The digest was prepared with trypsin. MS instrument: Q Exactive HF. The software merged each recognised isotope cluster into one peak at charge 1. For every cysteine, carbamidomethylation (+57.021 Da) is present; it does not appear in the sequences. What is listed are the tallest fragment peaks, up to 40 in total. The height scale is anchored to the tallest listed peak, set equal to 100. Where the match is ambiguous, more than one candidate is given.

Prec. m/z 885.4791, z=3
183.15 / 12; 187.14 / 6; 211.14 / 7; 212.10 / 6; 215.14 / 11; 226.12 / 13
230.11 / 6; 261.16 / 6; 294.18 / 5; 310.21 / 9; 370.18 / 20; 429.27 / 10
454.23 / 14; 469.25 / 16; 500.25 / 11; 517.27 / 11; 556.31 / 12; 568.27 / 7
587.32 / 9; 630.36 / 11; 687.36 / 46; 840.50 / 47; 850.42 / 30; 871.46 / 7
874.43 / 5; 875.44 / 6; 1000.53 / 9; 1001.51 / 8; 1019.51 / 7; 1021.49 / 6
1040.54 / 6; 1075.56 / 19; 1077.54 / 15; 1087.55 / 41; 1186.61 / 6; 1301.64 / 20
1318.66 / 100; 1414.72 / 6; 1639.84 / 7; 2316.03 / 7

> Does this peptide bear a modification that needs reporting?
Modifications to report: none.

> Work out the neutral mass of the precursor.
2653.415 Da, calculated as (m/z − 1.00728) × 3.

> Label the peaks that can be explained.
261.16 = y2, 517.27 = y4, 630.36 = y5, 840.50 = y7, 1000.53 = y8, 1087.55 = y9, 1186.61 = y10, 1301.64 = y11, 1414.72 = y12, 1639.84 = y14, 215.14 = b2, 429.27 = b4, 500.25 = y4-NH3, 310.21 = b3-H2O, 187.14 = a2, 454.23 = internal PQLD, 587.32 = internal PIYVN

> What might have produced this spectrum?
LTLTPIYVNPQLDVSCPLLQQNK, 0.99

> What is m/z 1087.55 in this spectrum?
For m/z 1087.55, the assignment is y9: the last 9 residues (SCPLLQQNK), charge 1+.

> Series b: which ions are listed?
b2 and b4.

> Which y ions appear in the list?
y2, y4, y5, y7, y8, y9, y10, y11, y12 and y14.

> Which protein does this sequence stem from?
Nuclear pore membrane glycoprotein 210 (nup210, F1QC46), residues 743 to 765.